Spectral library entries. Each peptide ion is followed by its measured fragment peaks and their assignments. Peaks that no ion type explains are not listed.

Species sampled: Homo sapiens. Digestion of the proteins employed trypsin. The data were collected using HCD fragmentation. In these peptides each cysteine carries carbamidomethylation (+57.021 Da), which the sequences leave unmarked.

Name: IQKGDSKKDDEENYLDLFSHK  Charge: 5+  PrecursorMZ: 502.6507
102.055=8.8% = imm(E)
110.072=10.9% = imm(H)
120.081=26.5% = imm(F)
129.102=22.3% = y1-H2O+
130.086=4.7% = y1-NH3+
136.076=100.0% = imm(Y)
147.113=9.2% = y1+
201.123=12.4% = internal LD-CO
225.098=10.9% = internal SH
225.123=4.4% = b2-NH3+
229.118=7.3% = internal LD
242.150=13.2% = b2+
249.160=7.7% = internal YL-CO
259.640=7.0% = y4++
266.161=6.8% = y2-H2O+
277.155=3.6% = internal YL
284.172=12.1% = y2+
301.150=6.1% = internal KGD
316.182=13.8% = y5++
371.204=22.8% = y3+
373.695=6.0% = y6++
430.237=5.5% = y7++
458.558=2.6% = b12+++
496.571=14.3% = b13+++
500.262=4.8% = y4-H2O+
511.767=3.5% = y8++
518.272=33.5% = y4+
542.297=10.6% = b5+
550.924=6.0% = b14+++
558.288=3.0% = b10++
568.789=3.3% = y9++
622.806=4.2% = b11++
626.961=5.2% = b16+++
631.358=15.7% = y5+
687.330=6.1% = b12++
735.346=4.1% = b13-H2O++
735.842=6.2% = b13-NH3++
744.352=30.2% = b13++
746.383=42.2% = y6+
817.375=4.2% = b14-NH3++
825.884=10.2% = b14++
859.469=7.2% = y7+
939.943=4.1% = b16++
Reliability: confident, 99%

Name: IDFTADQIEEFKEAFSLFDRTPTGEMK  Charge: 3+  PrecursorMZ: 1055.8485
120.080=100.0% = imm(F)
129.102=32.7% = y1-H2O+
130.086=15.0% = y1-NH3+
147.113=27.1% = y1+
173.092=12.2% = internal TA
201.123=32.0% = a2+
221.128=21.5% = internal FT-CO
229.118=90.1% = b2+
231.112=17.7% = internal FT-H2O
235.107=23.5% = internal FS
244.092=23.6% = internal DQ
249.123=31.0% = internal FT
259.092=10.4% = internal EE
263.102=18.1% = internal DF
276.170=16.5% = internal FK
278.153=47.5% = y2+
288.119=13.2% = internal TAD
315.129=24.1% = internal ADQ
346.139=26.8% = internal DFT-H2O
357.176=17.7% = internal DQI
364.150=25.1% = internal DFT
372.176=11.6% = internal IEE
376.186=34.9% = b3+
405.210=6.9% = internal EFK
416.177=16.5% = internal TADQ
435.186=30.4% = internal DFTA
459.222=27.5% = b4-H2O+
460.236=11.0% = y8++
464.216=19.0% = y4+
476.249=8.5% = internal FKEA
477.233=22.8% = b4+
486.219=8.7% = internal DQIE
530.259=14.9% = b5-H2O+
548.269=11.8% = b5+
645.284=10.7% = b6-H2O+
662.315=34.9% = y6+
663.303=17.4% = b6+
763.369=11.0% = y7+
764.874=10.5% = y13++
773.346=7.6% = b7-H2O+
791.356=15.4% = b7+
800.389=12.0% = y14++
864.916=11.9% = y15++
904.435=8.9% = b8+
919.465=44.6% = y8+
928.962=18.5% = y16++
992.969=6.6% = b17++
993.471=9.7% = b17++ isotope
1002.498=26.8% = y17++
1034.492=15.1% = y9+
1067.016=29.1% = y18++
1122.535=14.0% = y19-H2O++
1131.538=48.3% = y19++
1179.565=11.8% = y20-NH3++
1181.558=29.2% = y10+
1188.079=36.5% = y20++
1243.100=10.9% = y21-H2O++
1243.599=35.5% = b21-H2O++
1252.110=22.4% = y21++
1294.642=20.8% = y11+
1300.623=10.1% = y22-H2O++
1309.622=50.0% = y22++
1336.635=14.5% = y23-NH3++
1345.140=46.6% = y23++
1381.674=40.7% = y12+
1395.663=26.1% = y24++
1460.687=8.8% = y25-NH3++
1469.188=10.4% = y25++
1518.194=6.9% = y26-NH3++
1526.716=9.6% = y26++
1528.741=34.0% = y13+
1599.780=41.7% = y14+
1728.818=35.0% = y15+
1856.916=14.2% = y16+
Reliability: confident, 99%